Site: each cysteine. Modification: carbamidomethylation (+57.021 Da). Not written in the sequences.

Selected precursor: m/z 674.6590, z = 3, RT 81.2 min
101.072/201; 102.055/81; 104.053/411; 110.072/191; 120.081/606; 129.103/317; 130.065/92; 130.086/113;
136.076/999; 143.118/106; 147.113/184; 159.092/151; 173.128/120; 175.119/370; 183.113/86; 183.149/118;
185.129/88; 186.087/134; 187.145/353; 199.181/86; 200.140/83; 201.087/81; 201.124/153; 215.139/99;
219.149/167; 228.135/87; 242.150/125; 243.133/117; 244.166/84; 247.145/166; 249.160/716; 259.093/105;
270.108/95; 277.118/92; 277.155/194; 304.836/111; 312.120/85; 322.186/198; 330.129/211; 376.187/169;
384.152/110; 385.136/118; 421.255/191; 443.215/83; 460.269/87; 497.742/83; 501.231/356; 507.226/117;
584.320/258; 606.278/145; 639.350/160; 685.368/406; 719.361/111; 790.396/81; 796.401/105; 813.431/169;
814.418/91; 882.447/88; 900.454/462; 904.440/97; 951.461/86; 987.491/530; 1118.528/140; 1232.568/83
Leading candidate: YIEEALANMSSQTYVFR [0.99]
Mass error: -0.6 ppm | Intensity explained: 66% | Protein: Antiviral innate immune response effector IFIT1 (IFIT1, P09914) | Residues: 239-255 | Neutral mass: 2020.955 Da | Order not fixed by the main ion series: Y1-I2, E3-A5
Assignments:
  136.076 imm. Y
  249.160 a2
  120.081 imm. F
  987.491 y8
  900.454 y7
  104.053 imm. M
  685.368 y5
  175.119 y1
  584.320 y4
  330.129 internal EEA
  101.072 imm. Q
  322.186 y2
  277.155 b2
  421.255 y3
  813.431 y6
  219.149 internal VF-CO
  247.145 internal VF
  606.278 b5
  1118.528 y9
  186.087 internal AN
  243.133 internal IE
  719.361 b6
  796.401 y6-NH3
  259.093 internal EE
  215.139 internal IE-CO
  904.440 b8
  185.129 internal AL
  882.447 y7-H2O
  312.120 internal EEA-H2O
  1232.568 y10
  443.215 internal IEEA
  201.087 internal EA
  102.055 imm. E
  790.396 b7

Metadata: The analysed material came from Homo sapiens. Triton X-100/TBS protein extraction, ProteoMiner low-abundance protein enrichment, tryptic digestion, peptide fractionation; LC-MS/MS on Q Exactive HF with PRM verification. Proteolysis was carried out with trypsin. Precursors were fragmented using HCD.